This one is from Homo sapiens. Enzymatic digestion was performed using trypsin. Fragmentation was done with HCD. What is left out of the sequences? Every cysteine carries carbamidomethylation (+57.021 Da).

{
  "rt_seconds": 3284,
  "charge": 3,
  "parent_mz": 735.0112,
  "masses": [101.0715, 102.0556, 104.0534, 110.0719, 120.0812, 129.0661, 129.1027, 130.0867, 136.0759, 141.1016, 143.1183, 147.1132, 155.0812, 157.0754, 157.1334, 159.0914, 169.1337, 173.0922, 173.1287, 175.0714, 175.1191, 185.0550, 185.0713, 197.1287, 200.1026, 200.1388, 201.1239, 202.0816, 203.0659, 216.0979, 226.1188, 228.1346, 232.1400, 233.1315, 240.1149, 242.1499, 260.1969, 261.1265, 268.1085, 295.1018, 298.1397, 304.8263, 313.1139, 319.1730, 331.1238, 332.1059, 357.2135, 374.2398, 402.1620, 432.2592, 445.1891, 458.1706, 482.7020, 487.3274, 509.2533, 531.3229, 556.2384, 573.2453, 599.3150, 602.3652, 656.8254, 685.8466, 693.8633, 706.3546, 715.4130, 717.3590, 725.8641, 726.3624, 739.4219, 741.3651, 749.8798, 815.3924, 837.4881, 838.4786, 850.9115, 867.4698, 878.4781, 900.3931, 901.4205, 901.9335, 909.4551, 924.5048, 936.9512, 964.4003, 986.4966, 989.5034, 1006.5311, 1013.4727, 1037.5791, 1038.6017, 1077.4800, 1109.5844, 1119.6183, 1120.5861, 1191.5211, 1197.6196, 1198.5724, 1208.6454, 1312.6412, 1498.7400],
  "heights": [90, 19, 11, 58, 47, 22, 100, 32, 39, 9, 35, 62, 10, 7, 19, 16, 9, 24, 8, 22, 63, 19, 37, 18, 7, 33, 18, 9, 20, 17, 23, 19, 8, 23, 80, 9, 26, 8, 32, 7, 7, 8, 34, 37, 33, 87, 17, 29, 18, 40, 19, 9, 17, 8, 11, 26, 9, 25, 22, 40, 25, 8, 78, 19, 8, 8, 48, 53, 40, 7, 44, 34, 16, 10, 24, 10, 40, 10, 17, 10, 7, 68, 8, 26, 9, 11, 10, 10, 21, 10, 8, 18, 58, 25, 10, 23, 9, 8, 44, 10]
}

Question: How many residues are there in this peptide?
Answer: Residue count: 21.

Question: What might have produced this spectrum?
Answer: DSQATAMSVDCLGQHAVLSGR, near certain

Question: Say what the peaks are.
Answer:
immonium Q 101.0715
y_9 924.5048
y_1 175.1191
immonium H 110.0719
y_12 1312.6412
y_14²⁺ 749.8798
y_7 739.4219
y_6 602.3652
y_4 432.2592
y_3 319.1730
b_3-H2O 313.1139
y_15²⁺ 815.3924
b_3 331.1238
y_5 531.3229
y_12²⁺ 656.8254
y_16²⁺ 850.9115
y_11 1197.6196
y_11²⁺ 599.3150
a_2 175.0714
y_10 1037.5791
b_2 203.0659
b_2-H2O 185.0550
y_13²⁺ 706.3546
b_4 402.1620
y_17²⁺ 901.4205
internal VLSG 357.2135
immonium M 104.0534
y_14 1498.7400
y_8 867.4698
b_6-H2O 556.2384
y_18²⁺ 936.9512
y_2 232.1400
y_14-NH3²⁺ 741.3651

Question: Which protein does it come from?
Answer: GATOR2 complex protein WDR59 (WDR59, Q6PJI9), residues 16 to 36.

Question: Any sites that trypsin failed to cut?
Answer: No missed sites.